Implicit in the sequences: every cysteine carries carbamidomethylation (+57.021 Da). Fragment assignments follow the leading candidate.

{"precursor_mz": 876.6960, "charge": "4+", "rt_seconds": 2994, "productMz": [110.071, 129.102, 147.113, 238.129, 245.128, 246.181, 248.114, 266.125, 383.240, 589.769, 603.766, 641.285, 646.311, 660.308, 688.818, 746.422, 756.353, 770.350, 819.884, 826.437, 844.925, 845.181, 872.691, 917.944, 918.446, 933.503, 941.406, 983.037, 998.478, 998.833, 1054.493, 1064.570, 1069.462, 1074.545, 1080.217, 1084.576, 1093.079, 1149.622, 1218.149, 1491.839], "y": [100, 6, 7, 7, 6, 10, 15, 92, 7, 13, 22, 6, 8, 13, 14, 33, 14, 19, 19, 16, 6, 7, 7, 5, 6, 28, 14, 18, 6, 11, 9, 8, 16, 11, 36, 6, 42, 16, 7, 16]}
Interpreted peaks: 110.07 -> imm H; 129.10 -> y1-H2O; 147.11 -> y1; 238.13 -> a3; 245.13 -> int(PF); 246.18 -> y2; 248.11 -> b3-H2O; 266.13 -> b3; 383.24 -> y3; 603.77 -> b10++; 641.29 -> b6; 660.31 -> b11++; 688.82 -> b12++; 746.42 -> y15++; 770.35 -> b13++; 819.88 -> b14++; 826.44 -> y16++; 917.94 -> b16-H2O++; 918.45 -> b16-H2O++ iso1; 933.50 -> y18++; 941.41 -> b8; 983.04 -> y19++; 1064.57 -> y20++; 1069.46 -> b9; 1080.22 -> y29+++; 1084.58 -> y21-NH3++; 1093.08 -> y21++; 1149.62 -> y22++; 1218.15 -> y23++; 1491.84 -> y15
Possible peptides:
* AGHPFMWNQHLGYVLTCPSNLGTGLRGGVHVK | 90%
Monoisotopic mass: 3502.7503 Da
Bonds covered: 14 of 31
From protein: Creatine kinase M-type (CKM, P06732)
Location: 267-298
Order not fixed by the main ion series: A1-H3, P4-M6, W7-N8, L15-T16, P18-V29

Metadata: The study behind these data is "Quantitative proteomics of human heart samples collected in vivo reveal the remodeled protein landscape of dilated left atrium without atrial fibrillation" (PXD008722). Sample origin: Homo sapiens. The sample: material: right atrium biopsy; clinical group: mitral valve regurgitation; fraction: 7. Digestion of the proteins employed trypsin. MS2 spectra: HCD, acquired on Q Exactive.